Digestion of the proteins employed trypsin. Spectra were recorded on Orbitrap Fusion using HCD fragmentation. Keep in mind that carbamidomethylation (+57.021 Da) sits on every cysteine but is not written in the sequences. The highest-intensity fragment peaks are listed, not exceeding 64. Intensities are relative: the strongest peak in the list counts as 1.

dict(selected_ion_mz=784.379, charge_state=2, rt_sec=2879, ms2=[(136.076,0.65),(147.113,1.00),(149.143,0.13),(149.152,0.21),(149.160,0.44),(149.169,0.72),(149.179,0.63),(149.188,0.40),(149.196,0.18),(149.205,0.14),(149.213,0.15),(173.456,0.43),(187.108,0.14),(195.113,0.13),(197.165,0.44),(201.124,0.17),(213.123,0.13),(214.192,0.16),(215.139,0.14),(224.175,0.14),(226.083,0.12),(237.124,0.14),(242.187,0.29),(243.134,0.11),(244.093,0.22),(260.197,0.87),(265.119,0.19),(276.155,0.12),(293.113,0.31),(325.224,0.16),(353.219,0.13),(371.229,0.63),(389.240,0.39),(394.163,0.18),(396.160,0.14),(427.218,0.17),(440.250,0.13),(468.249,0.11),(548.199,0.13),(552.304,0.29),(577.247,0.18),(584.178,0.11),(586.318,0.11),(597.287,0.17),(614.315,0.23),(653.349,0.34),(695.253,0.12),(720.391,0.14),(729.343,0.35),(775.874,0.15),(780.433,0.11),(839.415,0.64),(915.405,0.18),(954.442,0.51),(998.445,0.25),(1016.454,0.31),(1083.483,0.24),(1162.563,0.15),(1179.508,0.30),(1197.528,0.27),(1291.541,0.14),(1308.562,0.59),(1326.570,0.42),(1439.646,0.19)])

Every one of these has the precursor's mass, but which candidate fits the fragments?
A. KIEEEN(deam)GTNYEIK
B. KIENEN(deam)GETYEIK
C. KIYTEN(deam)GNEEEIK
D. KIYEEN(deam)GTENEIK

It is B, KIENEN(deam)GETYEIK. Matches (b and y ions) = 12 for A, 19 for B, 8 for C and 8 for D.

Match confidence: 99%
Peak identities: y1 = 147.113; y2 = 260.197; y3 = 389.240; y4 = 552.304; y5 = 653.349; y7 = 839.415; y8 = 954.442; y9 = 1083.483; y10 = 1197.528; y11 = 1326.570; y12 = 1439.646; b2 = 242.187; b3 = 371.229; b5 = 614.315; b6 = 729.343; b8 = 915.405; b9 = 1016.454; b10 = 1179.508; b11 = 1308.562; b2-H2O = 224.175; b3-H2O = 353.219; b4-NH3 = 468.249; b5-NH3 = 597.287; b9-H2O = 998.445; b11-NH3 = 1291.541; a2 = 214.192; a5 = 586.318; internal IE-CO = 215.139; internal EN-H2O = 226.083; internal TY-CO = 237.124; internal IE = 243.134; internal EN = 244.093; internal TY = 265.119; internal YE = 293.113; internal ETY = 394.163; imm. Y = 136.076